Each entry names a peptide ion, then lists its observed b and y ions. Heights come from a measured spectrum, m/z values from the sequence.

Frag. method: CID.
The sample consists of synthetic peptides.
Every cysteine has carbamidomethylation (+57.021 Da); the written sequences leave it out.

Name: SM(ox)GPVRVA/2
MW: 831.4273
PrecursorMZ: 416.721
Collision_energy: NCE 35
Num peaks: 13
189.1234 2 y_2
235.0747 25 b_2
292.0962 6 b_3
299.6872 1 y_6^2
322.6629 5 b_6^2
345.2245 14 y_3
372.1971 32 b_7^2
373.2049 7 y_7^2
389.1489 1 b_4
488.2173 6 b_5
541.3456 12 y_5
598.3671 100 y_6
644.3185 6 b_6

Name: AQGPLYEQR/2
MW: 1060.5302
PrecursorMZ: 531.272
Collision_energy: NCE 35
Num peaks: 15
175.1190 6 y_1
200.1030 25 b_2
257.1244 8 b_3
303.1775 11 y_2
403.2138 12 y_6^2
432.2201 66 y_3
467.2613 5 b_5
495.7538 9 y_8^2
595.2834 19 y_4
630.3246 7 b_6
708.3675 2 y_5
759.3672 5 b_7
805.4203 21 y_6
862.4418 100 y_7
887.4258 4 b_8

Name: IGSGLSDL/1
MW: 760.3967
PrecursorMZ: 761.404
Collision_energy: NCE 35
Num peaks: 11
247.1288 2 y_2
258.1448 4 b_3
315.1663 22 b_4
334.1609 7 y_3
428.2504 40 b_5
447.2449 5 y_4
504.2664 9 y_5
515.2824 11 b_6
591.2985 28 y_6
630.3093 100 b_7
648.3199 25 y_7

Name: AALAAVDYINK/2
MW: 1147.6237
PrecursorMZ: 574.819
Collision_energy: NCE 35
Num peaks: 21
256.1656 24 b_3
261.1557 17 y_2
327.2027 31 b_4
374.2398 11 y_3
376.2029 2 y_6^2
398.2398 50 b_5
411.7214 2 y_7^2
447.2400 4 y_8^2
497.3082 62 b_6
503.7820 52 y_9^2
537.3031 39 y_4
539.3006 9 y_10^2
612.3351 19 b_7
652.3301 71 y_5
751.3985 100 y_6
775.3985 20 b_8
822.4356 100 y_7
888.4825 30 b_9
893.4727 51 y_8
1002.5255 16 b_10
1006.5568 12 y_9

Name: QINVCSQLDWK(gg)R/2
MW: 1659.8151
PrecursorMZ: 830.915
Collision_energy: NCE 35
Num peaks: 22
242.1499 1 b_2
356.1928 5 b_3
417.2568 23 y_2
455.2613 11 b_4
480.2565 1 y_6^2
603.3362 100 y_3
615.2919 4 b_5
653.3221 15 y_9^2
702.3239 4 b_6
710.3435 48 y_10^2
718.3631 54 y_4
743.8590 1 b_11^2
766.8856 7 y_11^2
943.4666 6 b_8
959.5057 17 y_6
1046.5377 47 y_7
1058.4935 13 b_9
1206.5684 63 y_8
1244.5729 3 b_10
1305.6368 9 y_9
1419.6798 15 y_10
1486.7107 8 b_11

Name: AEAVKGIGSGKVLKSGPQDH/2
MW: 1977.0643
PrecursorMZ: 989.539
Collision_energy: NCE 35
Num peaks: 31
371.1925 2 b_4
496.2150 2 y_4
553.2365 3 y_5
556.3090 2 b_6
640.2686 7 y_6
669.3930 6 b_7
669.9088 2 b_14^2
726.4145 5 b_8
740.3994 2 y_15^2
768.3635 6 y_7
804.4468 6 y_16^2
813.4465 2 b_9
853.9810 5 y_17^2
854.4912 3 b_18^2
881.4476 6 y_8
889.4996 7 y_18^2
912.0047 100 b_19^2
980.5160 18 y_9
998.5629 2 b_11
1097.6313 4 b_12
1165.6324 3 y_11
1210.7155 8 b_13
1252.6644 3 y_12
1309.6859 11 y_13
1338.8103 11 b_14
1422.7699 2 y_14
1425.8424 2 b_15
1479.7914 10 y_15
1482.8639 2 b_16
1607.8864 1 y_16
1823.0022 2 b_19